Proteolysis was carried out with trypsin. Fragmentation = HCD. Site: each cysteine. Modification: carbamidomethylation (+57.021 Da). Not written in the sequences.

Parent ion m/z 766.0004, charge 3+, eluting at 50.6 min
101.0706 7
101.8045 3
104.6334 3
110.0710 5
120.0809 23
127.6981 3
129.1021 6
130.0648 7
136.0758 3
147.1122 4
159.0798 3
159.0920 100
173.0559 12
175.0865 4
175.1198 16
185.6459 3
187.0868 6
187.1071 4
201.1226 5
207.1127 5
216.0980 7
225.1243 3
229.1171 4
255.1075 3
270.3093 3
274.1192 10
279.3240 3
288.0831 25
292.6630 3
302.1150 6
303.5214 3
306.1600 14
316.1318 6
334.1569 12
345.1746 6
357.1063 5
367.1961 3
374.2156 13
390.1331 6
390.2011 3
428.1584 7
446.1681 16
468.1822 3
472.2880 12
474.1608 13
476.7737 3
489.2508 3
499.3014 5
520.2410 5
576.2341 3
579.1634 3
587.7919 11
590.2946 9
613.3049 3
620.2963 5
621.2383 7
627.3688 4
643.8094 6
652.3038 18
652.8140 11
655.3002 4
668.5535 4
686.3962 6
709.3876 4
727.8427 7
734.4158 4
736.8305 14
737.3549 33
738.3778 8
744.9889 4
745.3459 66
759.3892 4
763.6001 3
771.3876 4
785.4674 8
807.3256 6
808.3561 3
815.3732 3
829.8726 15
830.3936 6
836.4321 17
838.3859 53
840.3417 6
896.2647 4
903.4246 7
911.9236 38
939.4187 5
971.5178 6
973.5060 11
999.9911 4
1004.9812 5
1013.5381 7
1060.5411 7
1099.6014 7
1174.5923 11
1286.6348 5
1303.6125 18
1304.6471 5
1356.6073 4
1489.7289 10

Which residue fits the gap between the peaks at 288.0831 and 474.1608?
The distance between the peaks is 186.0777, which fits the residue mass of tryptophan (W), 186.0793.

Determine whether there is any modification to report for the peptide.
None.

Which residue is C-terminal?
Arginine, written R.

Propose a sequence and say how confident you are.
#1 DGDWFWWENSHVFTDAQR (confident)

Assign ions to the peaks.
imm(Q) = 101.0706, imm(H) = 110.0710, imm(F) = 120.0809, imm(W) = 159.0920, b_2 = 173.0559, y_1 = 175.1198, int DW-CO = 274.1192, b_3 = 288.0831, int DW = 302.1150, int WF-CO = 306.1600, int WE = 316.1318, int WF = 334.1569, y_3 = 374.2156, a_4 = 446.1681, int ENSH = 468.1822, b_4 = 474.1608, y_4 = 489.2508, y_10++ = 587.7919, y_5 = 590.2946, b_5 = 621.2383, y_11++ = 652.3038, y_12-NH3++ = 736.8305, y_6 = 737.3549, y_12++ = 745.3459, b_6 = 807.3256, y_13-NH3++ = 829.8726, y_7 = 836.4321, y_13++ = 838.3859, y_14++ = 911.9236, y_11 = 1303.6125

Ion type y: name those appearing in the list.
y1, y3, y4, y5, y6, y7, y10, y11, y12, y13 and y14.

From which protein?
Thyroid peroxidase (TPO, P07202), residues 666 to 683.